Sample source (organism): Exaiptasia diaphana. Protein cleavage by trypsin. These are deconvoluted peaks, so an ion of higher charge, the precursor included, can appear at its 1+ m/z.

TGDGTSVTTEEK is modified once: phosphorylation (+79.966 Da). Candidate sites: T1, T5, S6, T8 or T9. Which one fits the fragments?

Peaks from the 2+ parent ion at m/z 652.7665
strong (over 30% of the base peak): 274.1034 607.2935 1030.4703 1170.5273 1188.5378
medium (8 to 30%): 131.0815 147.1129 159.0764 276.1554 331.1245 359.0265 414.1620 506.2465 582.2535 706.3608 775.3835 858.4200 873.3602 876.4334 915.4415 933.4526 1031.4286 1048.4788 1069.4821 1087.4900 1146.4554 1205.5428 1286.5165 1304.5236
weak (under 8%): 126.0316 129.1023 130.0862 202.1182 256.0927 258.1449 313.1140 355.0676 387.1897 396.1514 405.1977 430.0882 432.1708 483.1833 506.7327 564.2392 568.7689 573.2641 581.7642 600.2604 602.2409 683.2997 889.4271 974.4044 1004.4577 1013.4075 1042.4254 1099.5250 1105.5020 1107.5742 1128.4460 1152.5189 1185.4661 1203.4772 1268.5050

Compatible with b5 at 432.1708 and y7 at 873.3602: S6. Not compatible: T5. Take y5 at 607.2935 and y6 at 706.3608: this evidence fits S6 and not T8. The ions y4 at 506.2465, y5 at 607.2935 and y6 at 706.3608 fit S6 and not T9. Modification site S6, peptide TGDGTS[Phospho]VTTEEK.

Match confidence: 99%
Assignments: 129.1023 = y1-H2O, 130.0862 = y1-NH3, 131.0815 = a2, 147.1129 = y1, 159.0764 = b2, 256.0927 = b3-H2O, 258.1449 = y2-H2O, 274.1034 = b3, 276.1554 = y2, 313.1140 = b4-H2O, 331.1245 = b4, 387.1897 = y3-H2O, 405.1977 = y3, 414.1620 = b5-H2O, 432.1708 = b5, 506.2465 = y4, 600.2604 = b7-H3PO4, 602.2409 = y11^2, 607.2935 = y5, 706.3608 = y6, 775.3835 = y7-H3PO4, 873.3602 = y7, 876.4334 = y8-H3PO4, 933.4526 = y9-H3PO4, 974.4044 = y8, 1031.4286 = y9, 1048.4788 = y10-H3PO4, 1105.5020 = y11-H3PO4, 1128.4460 = y10-H2O, 1146.4554 = y10, 1185.4661 = y11-H2O, 1203.4772 = y11, 1304.5236 = prec